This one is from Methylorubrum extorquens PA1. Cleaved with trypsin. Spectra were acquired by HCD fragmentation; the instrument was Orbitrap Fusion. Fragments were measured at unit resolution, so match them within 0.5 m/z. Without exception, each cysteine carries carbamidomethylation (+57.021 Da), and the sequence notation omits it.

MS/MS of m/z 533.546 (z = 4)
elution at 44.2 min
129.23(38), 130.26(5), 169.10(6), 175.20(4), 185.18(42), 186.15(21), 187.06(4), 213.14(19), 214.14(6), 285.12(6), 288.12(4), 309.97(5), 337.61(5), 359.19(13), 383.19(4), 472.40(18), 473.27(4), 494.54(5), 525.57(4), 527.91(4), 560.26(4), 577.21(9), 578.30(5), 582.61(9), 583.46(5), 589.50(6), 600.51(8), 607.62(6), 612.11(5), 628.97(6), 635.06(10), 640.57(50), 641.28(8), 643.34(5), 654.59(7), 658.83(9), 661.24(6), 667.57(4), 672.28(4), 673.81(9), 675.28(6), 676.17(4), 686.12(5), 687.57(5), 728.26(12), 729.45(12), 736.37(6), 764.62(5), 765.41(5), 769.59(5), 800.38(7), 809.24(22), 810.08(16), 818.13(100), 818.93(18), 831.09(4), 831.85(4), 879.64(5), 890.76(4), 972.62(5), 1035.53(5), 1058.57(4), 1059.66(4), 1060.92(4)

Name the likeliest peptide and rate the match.
LVVGKPGLDGHSNGAEQIALR
Estimated probability: 0.99

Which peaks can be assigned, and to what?
175.20: y1, 288.12: y2, 359.19: y3, 472.40: y4, 600.51: y5, 800.38: y7, 1058.57: y10, 769.59: y15²⁺, 818.13: y16²⁺, 640.57: y19³⁺, 673.81: y20³⁺, 213.14: b2, 764.62: b8, 879.64: b9, 185.18: a2, 809.24: y16-H2O²⁺ or y16-NH3²⁺, 473.27: y4 13C

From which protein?
Protein meaA (KEC54_01200, A0AAX3WFR7), residues 533 to 553.